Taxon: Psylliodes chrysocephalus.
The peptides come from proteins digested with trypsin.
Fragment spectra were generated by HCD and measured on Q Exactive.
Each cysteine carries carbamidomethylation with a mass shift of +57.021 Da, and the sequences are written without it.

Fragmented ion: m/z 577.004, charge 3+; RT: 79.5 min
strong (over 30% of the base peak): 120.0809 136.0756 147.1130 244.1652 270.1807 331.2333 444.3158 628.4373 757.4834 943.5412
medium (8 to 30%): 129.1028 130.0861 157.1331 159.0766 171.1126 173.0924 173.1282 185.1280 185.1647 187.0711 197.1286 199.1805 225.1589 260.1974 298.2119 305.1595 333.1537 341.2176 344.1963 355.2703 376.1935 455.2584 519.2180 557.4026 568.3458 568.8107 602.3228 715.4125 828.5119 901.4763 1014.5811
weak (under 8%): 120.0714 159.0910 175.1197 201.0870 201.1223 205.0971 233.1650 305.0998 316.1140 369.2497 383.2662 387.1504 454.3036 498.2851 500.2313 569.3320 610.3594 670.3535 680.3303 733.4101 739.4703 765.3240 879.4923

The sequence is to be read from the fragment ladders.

The neutral mass calculated from the precursor m/z 577.004 and charge 3+ is 1727.990 Da.

For the y series, read from the C-terminus and start from water plus a proton (19.018):
y1 147.1130: +128.0952 = K
y2 260.1974: +113.0844 = L/I
y3 331.2333: +71.0359 = A
y4 444.3158: +113.0825 = L/I
y5 557.4026: +113.0868 = L/I
y6 628.4373: +71.0347 = A
y7 757.4834: +129.0461 = E
y8 828.5119: +71.0285 = A
y9 943.5412: +115.0293 = D
y10 1014.5811: +71.0399 = A
Delta (MH+ - last y): 714.42 = a gap (residues unknown)

Here is the b series, read from the N-terminus and starting from a proton (1.007):
b2 171.1126: +170.1053 = a gap consistent with A + V, or G + L/I
b3 270.1807: +99.0681 = V
b4 383.2662: +113.0855 = L/I
b5 454.3036: +71.0374 = A
b? 568.3458: +114.0422 = a gap consistent with N, or G + G
b? 715.4125: +147.0667 = F
b? 901.4763: +186.0638 = a gap consistent with W, or A + D, or E + G

These singly charged ions give only part of the sequence: [170.1053]VLA[114.0422]FADAEALLALK. L is written for L/I.

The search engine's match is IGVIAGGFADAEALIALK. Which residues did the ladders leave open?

Gap 170.1053 -> IG (170.106)
Gap 114.0422 -> GG (114.043)
The whole peptide comes to 1727.982 Da, against 1727.990 measured.

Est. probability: 99%
Explained peaks: 120.08 imm. F | 129.10 y(1)-H2O | 130.09 y(1)-NH3 | 147.11 y(1) | 157.13 int(IA-CO) | 159.08 int(AD-CO) | 171.11 b(2) | 173.09 int(AE-CO) | 185.13 int(IA) | 187.07 int(AD) | 201.09 int(AE) | 205.10 int(GF) | 260.20 y(2) | 270.18 b(3) | 298.21 int(ALI) | 316.11 int(DAE) | 331.23 y(3) | 333.15 int(AGGF) | 341.22 int(GVIA) | 355.27 a(4) | 369.25 int(ALIA) | 383.27 b(4) | 387.15 int(ADAE) | 444.32 y(4) | 454.30 b(5) | 557.40 y(5) | 568.35 b(7) | 628.44 y(6) | 715.41 b(8) | 739.47 y(7)-H2O | 757.48 y(7) | 828.51 y(8) | 901.48 b(10) | 943.54 y(9) | 1014.58 y(10)